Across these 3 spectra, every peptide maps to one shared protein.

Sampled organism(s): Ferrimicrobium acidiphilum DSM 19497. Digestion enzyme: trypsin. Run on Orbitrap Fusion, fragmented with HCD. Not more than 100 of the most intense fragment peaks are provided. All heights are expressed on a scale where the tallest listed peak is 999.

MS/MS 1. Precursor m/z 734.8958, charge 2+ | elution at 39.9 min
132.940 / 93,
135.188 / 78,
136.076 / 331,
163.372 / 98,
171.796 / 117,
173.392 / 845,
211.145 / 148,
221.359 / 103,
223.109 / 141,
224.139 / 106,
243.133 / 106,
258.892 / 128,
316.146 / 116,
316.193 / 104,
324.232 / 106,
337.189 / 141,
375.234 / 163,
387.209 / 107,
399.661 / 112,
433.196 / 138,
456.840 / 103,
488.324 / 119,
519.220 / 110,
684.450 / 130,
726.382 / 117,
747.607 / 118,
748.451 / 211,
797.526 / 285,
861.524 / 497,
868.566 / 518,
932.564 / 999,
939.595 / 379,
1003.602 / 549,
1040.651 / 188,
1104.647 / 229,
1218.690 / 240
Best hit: YSNTAALM(+15.99)LLLSR (confidence 0.99)
Annotated peaks: immonium Y = 136.076, a2 = 223.109, y3 = 375.234, y4 = 488.324, b5-H2O = 519.220, prec-NH3²⁺ = 726.382, y6 = 748.451, y7-CH4SO = 797.526, y7 = 861.524, y8-CH4SO = 868.566, y8 = 932.564, y9 = 1003.602, y10-CH4SO = 1040.651, y10 = 1104.647, y11 = 1218.690

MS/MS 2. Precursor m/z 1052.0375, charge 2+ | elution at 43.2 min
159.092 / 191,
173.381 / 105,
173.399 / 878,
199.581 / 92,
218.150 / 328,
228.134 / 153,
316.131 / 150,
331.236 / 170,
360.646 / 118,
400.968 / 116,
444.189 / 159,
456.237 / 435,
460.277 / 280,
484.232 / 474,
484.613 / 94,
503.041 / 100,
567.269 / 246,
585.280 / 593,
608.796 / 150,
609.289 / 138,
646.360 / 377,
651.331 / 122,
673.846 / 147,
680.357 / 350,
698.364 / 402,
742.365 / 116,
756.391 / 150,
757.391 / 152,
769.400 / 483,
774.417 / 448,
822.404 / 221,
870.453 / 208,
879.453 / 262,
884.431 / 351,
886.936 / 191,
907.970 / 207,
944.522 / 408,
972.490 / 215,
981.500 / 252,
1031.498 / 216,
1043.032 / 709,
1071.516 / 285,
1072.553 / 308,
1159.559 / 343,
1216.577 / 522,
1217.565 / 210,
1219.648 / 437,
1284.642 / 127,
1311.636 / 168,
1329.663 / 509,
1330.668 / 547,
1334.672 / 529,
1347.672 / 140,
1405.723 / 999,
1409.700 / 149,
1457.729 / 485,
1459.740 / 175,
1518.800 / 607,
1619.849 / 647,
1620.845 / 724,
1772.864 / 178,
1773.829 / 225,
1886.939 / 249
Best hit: AAFGHTIADFQGIQWEIAK (confidence 0.99)
Annotated peaks: immonium W = 159.092, y2 = 218.150, WE internal = 316.131, y3 = 331.236, QWE internal = 444.189, a5 = 456.237, y4 = 460.277, b5 = 484.232, b6-H2O = 567.269, b6 = 585.280, b12²⁺ = 608.796, y5 = 646.360, b7-H2O = 680.357, b7 = 698.364, y6-NH3 = 757.391, b8 = 769.400, y6 = 774.417, b15²⁺ = 822.404, y15-NH3²⁺ = 870.453, b9 = 884.431, b16²⁺ = 886.936, y8 = 944.522, y17-NH3²⁺ = 972.490, b10 = 1031.498, prec-H2O²⁺ = 1043.032, b11 = 1159.559, b12 = 1216.577, y10 = 1219.648, b13 = 1329.663, b13 13C = 1330.668, y11 = 1334.672, y12 = 1405.723, b14 = 1457.729, y13 = 1518.800, y14 = 1619.849, y14 13C = 1620.845

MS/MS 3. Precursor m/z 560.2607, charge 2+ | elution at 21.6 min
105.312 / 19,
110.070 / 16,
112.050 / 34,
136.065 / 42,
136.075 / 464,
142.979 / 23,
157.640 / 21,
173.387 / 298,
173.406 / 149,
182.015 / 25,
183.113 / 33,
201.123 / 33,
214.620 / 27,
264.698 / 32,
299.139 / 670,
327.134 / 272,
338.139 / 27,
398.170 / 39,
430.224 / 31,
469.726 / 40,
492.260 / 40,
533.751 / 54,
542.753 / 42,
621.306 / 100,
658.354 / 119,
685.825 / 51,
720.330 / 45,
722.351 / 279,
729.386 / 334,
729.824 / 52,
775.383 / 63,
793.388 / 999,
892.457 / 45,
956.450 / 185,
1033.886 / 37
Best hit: YYATEM(+15.99)AVR (confidence 0.99)
Annotated peaks: immonium Y = 136.075, a2 = 299.139, b2 = 327.134, b3 = 398.170, y8-H2O²⁺ = 469.726, y4 = 492.260, y5 = 621.306, y6-CH4SO = 658.354, y6 = 722.351, y7-CH4SO = 729.386, y7-H2O = 775.383, y7 = 793.388, y8-CH4SO = 892.457, y8 = 956.450

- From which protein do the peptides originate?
  Acyl-CoA dehydrogenase (mmgC3, A0A0D8FUZ2).

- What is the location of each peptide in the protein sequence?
  YSNTAALMLLLSR (79-91), AAFGHTIADFQGIQWEIAK (272-290), YYATEMAVR (327-335).

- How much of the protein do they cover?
  Sequence coverage: 41/391 residues, 10%.